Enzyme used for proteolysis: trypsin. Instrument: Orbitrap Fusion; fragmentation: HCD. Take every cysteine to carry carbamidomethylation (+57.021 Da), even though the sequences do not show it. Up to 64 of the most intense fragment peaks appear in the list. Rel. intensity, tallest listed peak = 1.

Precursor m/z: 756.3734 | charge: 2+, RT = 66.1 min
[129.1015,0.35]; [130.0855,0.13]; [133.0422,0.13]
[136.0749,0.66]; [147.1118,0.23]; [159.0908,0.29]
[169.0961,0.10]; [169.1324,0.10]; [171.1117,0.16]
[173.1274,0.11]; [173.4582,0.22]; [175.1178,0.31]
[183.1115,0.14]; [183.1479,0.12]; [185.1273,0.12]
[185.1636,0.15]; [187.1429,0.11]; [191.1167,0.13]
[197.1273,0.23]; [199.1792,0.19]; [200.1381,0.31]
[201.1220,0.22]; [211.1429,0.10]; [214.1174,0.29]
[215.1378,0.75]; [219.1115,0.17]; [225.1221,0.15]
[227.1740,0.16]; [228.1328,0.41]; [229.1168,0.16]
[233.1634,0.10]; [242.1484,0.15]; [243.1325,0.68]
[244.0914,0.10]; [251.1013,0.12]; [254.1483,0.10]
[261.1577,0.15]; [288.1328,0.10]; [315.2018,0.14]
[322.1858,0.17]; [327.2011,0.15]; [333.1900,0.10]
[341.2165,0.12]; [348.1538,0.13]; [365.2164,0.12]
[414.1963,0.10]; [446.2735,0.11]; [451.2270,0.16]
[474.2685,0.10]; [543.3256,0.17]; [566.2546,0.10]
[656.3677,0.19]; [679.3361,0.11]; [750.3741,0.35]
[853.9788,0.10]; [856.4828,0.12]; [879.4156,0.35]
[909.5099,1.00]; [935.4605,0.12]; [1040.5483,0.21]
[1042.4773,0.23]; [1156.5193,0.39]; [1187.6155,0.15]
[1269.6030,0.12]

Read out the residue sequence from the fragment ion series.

Precursor m/z 756.3734 at 2+ works out to 1510.732 Da neutral mass.

y ions, from the C-terminus, starting at water plus a proton (19.018):
y1 175.1178: +156.1000 = R
y2 322.1858: +147.0680 = F
y3 451.2270: +129.0412 = E
y4 566.2546: +115.0276 = D
y5 679.3361: +113.0815 = L/I
y6 750.3741: +71.0380 = A
y7 879.4156: +129.0415 = E
y8 1042.4773: +163.0617 = Y
y9 1156.5193: +114.0420 = N
y10 1269.6030: +113.0837 = L/I
Intact peptide (MH+) less the final y ion: 242.14 = possibly E + L/I, or K + N (order not shown)

Putting the steps together: {242.14}LNYEALDEFR. This is not a full sequence. Read L as L or I.

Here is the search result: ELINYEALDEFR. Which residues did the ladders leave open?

Gap 242.14 -> EL (242.127)
The whole peptide comes to 1510.730 Da, against 1510.732 measured.

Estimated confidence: confident, 99%
Fragment ions:
- a2, 215.1378
- b2, 243.1325
- Y immonium, 136.0749
- y9, 1156.5193
- y7, 879.4156
- y6, 750.3741
- y1, 175.1178
- y8, 1042.4773
- y2, 322.1858
- y3, 451.2270
- b2-H2O, 225.1221
- y10, 1269.6030
- int. LIN, 341.2165
- y5, 679.3361
- y4, 566.2546